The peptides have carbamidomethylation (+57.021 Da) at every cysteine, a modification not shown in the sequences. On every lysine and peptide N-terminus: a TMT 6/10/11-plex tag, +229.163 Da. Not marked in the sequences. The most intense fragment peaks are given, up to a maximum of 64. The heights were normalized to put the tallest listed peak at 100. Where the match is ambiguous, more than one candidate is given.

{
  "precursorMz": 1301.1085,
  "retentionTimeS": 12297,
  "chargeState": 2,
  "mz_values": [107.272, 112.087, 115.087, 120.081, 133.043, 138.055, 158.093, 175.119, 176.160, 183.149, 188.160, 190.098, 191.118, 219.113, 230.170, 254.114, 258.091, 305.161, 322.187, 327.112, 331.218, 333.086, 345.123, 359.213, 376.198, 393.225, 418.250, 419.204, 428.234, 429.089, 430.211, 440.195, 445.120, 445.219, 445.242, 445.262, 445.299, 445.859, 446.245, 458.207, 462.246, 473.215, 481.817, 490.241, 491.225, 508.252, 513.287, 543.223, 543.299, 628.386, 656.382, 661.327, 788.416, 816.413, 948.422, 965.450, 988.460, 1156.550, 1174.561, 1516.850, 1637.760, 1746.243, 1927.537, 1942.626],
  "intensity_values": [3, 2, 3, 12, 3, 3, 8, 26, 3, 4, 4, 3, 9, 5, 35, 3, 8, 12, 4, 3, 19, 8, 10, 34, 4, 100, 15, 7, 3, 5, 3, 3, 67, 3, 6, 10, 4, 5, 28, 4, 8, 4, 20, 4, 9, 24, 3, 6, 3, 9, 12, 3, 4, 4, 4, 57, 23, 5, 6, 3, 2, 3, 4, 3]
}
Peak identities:
imm. R-NH3	112.087
imm. F	120.081
imm. C(cam)	133.043
y1-NH3	158.093
y1	175.119
internal-AF-CO	191.118
internal-AF	219.113
whole tag	230.170
internal-PC	258.091
y2-NH3	305.161
y2	322.187
internal-PCS-H2O	327.112
a1	331.218
internal-CGD	333.086
internal-PCS	345.123
b1	359.213
y3-NH3	376.198
y3	393.225
a2	418.250
b2-H2O	428.234
b2	446.245
internal-SPLC	458.207
y4-H2O	490.241
y4-NH3	491.225
y4	508.252
internal-PLCGD	543.223
b3	543.299
a4	628.386
b4	656.382
a5	788.416
b5	816.413
y8-NH3	948.422
y8	965.450
b7	988.460
b9-H2O	1156.550
b9	1174.561
Candidate: ESPLCGDVSFVTDPCSLN(+0.98)AFR - firm
Chemical formula: C109[13C]4H174N27[15N]O38S2
Calculated monoisotopic mass: 2600.2090 Da
Precursor error: -2.5 ppm
Share of listed intensity explained: 73%
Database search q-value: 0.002
Source protein: Mucin-6 (MUC6, Q6W4X9)
Protein positions: 1033-1053
Measured neutral mass: 2600.202 Da
Stretches of unproven order: G6-D7, V8-S9, F10-D13, P14-L17

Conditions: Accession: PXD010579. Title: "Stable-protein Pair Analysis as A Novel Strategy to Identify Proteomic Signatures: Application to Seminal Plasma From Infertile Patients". The biological material was derived from Homo sapiens. The sample: material: seminal plasma. Proteolysis: trypsin. Acquisition details: instrument LTQ Orbitrap Velos, fragmentation HCD.